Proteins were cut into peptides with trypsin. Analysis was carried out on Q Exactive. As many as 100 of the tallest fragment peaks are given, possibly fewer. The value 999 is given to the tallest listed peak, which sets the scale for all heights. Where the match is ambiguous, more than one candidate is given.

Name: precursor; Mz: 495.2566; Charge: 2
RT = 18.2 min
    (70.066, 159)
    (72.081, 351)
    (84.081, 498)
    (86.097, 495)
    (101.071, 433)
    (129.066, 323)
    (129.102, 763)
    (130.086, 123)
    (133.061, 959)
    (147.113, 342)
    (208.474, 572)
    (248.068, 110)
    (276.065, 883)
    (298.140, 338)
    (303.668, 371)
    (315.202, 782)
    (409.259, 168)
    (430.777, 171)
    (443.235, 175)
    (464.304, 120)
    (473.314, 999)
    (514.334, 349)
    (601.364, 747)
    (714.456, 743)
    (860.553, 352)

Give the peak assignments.
147.113 is y(1); 315.202 is y(3); 514.334 is y(5); 601.364 is y(6); 714.456 is y(7); 276.065 is b(2); 129.102 is y(1)-H2O; 130.086 is y(1)-NH3; 248.068 is a(2); 70.066 is Imm-P; 84.081 is Imm-K-NH3; 86.097 is Imm-L/I

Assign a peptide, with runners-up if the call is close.
1) DC(+57.02)LSAKPAK, firm